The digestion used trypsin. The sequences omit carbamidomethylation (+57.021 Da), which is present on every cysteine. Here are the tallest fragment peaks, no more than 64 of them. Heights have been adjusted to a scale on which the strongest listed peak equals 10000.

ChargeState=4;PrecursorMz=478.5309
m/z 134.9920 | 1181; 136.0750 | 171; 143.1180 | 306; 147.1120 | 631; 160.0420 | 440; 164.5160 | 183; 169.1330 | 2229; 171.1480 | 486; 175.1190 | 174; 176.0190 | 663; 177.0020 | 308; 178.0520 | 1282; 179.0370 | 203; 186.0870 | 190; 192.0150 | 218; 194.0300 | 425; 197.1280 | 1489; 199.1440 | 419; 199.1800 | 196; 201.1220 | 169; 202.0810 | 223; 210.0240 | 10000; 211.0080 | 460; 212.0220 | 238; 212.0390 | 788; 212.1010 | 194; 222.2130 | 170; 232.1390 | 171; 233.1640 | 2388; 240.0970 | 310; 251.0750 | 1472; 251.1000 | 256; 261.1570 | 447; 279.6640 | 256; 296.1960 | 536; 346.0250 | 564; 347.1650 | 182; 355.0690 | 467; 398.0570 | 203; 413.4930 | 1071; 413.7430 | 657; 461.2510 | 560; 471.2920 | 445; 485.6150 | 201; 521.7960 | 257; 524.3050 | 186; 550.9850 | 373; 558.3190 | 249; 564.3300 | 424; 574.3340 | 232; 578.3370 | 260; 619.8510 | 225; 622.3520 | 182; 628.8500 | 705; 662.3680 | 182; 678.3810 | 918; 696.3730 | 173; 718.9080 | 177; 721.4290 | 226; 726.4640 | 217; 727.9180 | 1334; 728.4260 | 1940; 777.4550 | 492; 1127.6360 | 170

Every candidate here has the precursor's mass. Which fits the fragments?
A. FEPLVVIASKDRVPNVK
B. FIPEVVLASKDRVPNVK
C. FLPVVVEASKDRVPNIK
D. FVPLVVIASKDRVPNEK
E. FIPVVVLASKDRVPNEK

C (FLPVVVEASKDRVPNIK).

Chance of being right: 99%
Marked peaks: 147.1120 y1, 471.2920 y4, 726.4640 y6, 1127.6360 y10, 564.3300 y10^2+, 628.8500 y11^2+, 678.3810 y12^2+, 727.9180 y13^2+, 485.6150 y13^3+, 777.4550 y14^2+, 550.9850 y15^3+, 413.4930 y15^4+, 261.1570 b2, 619.8510 y11-H2O^2+, 718.9080 y13-H2O^2+, 662.3680 b12-H2O^2+, 233.1640 a2, 296.1960 internal PVV, 524.3050 internal PVVVE, 413.7430 y15^4+ isotope, 728.4260 y13^2+ isotope